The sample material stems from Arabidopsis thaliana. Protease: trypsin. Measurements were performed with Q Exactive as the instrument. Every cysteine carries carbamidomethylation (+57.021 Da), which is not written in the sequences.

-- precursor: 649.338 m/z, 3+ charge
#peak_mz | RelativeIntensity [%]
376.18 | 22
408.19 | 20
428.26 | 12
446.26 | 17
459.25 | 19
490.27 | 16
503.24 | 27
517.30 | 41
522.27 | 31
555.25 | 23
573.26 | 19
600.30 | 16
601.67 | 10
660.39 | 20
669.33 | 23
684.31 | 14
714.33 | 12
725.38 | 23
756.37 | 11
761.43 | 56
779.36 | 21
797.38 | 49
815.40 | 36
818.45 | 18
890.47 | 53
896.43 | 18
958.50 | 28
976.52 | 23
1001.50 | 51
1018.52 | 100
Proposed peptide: LEQTQNTIQELMAELGK (confidence 0.99)
Modifications: none | Intensity explained: 54% | Bond coverage: 8 of 16 | Observed mass: 1944.992 Da
Assigned peaks:
m/z 428.26: y4-H2O
m/z 446.26: y4
m/z 517.30: y5
m/z 600.30: b5
m/z 714.33: b6
m/z 761.43: y7
m/z 797.38: b7-H2O
m/z 815.40: b7
m/z 890.47: y8
m/z 1001.50: y9-NH3
m/z 1018.52: y9